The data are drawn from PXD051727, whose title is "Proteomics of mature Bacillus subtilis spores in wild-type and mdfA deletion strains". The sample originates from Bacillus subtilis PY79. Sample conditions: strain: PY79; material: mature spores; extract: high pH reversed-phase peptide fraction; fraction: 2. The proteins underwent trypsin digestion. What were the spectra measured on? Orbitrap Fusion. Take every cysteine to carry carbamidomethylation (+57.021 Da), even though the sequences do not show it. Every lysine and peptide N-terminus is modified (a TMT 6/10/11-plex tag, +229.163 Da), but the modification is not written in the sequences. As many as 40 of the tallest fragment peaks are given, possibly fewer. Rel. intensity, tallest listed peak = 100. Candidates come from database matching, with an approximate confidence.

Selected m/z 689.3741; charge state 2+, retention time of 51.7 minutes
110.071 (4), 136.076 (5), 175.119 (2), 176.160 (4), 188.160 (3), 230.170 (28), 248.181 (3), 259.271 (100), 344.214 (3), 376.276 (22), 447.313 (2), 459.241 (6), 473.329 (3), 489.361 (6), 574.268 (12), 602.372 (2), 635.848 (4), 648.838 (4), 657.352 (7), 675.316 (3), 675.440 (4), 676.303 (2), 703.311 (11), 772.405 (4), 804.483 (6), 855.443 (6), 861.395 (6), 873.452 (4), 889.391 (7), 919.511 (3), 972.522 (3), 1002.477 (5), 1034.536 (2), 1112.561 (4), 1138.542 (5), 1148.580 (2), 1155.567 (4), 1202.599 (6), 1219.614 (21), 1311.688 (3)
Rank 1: NDDEWLK, 99%
Modifications: only the fixed ones | Matched intensity: 38% | Protein match: Succinate dehydrogenase flavoprotein subunit (sdhA, P08065) | Position in protein: 541-547 | Protein's organism: Bacillus subtilis | Precursor neutral mass: 1376.734 Da
Assignments:
* 230.170 = whole tag
* 344.214 = b1
* 376.276 = y1
* 459.241 = b2
* 489.361 = y2
* 574.268 = b3
* 675.316 = a4
* 675.440 = y3
* 703.311 = b4
* 804.483 = y4
* 861.395 = a5
* 889.391 = b5
* 919.511 = y5
* 1002.477 = b6
* 1034.536 = y6